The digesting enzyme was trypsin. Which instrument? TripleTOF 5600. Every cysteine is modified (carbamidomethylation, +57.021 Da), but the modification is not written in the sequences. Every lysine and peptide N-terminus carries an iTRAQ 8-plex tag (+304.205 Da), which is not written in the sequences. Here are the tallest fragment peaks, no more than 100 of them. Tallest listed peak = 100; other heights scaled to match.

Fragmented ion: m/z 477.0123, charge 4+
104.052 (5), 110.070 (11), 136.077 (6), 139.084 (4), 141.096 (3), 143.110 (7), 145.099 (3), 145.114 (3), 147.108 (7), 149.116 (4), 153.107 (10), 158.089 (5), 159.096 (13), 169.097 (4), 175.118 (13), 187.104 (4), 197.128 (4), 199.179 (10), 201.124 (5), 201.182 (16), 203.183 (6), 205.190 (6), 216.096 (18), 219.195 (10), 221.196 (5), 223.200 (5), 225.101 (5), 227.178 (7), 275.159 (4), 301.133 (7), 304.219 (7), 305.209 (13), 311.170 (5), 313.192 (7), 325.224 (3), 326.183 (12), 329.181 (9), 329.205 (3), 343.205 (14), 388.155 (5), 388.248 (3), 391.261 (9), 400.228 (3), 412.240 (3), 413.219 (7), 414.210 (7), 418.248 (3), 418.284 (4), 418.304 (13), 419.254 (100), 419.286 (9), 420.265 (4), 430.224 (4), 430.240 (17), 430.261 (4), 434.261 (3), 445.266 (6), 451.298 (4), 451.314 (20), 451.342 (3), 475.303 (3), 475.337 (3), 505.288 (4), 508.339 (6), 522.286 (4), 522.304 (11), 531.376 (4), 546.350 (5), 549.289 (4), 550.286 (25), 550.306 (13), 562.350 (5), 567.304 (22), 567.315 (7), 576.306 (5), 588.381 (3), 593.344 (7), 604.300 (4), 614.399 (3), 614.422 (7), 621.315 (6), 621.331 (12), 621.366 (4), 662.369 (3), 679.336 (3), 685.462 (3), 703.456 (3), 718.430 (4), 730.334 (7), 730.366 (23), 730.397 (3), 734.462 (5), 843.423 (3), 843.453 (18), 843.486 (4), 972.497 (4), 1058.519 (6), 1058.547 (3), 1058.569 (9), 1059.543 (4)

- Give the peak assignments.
  y1 (175.12), y3 (343.21), y4 (430.24), y5 (567.30), y6 (730.37), y7 (843.45), y9 (1058.55), b1 (419.25), b2 (550.29), b3 (621.33), y1-NH3 (158.09), y3-NH3 (326.18), y4-NH3 (413.22), y5-H2O (549.29), b3-NH3 (604.30), a1 (391.26), a2 (522.30), a3 (593.34), int(PA) (169.10), int(LS) (201.12), int(SQ) (216.10), int(LSQ-H2O) (311.17), int(LSQ) (329.18), int(LYH) (414.21), imm. M (104.05), imm. H (110.07), imm. Y (136.08), whole tag (305.21), y9 isotope (1059.54)

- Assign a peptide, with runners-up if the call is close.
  {"NMALLSQLYHSPAR": "99%"}

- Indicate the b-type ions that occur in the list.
  b1, b2 and b3.

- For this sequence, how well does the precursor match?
  From the calculated m/z, 477.0134, an error of -2.3 ppm follows.

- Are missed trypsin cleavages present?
  No site was missed.

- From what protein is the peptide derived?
  ELAV-like protein (ELAVL1, A0ABI8AG74), residues 192 to 205.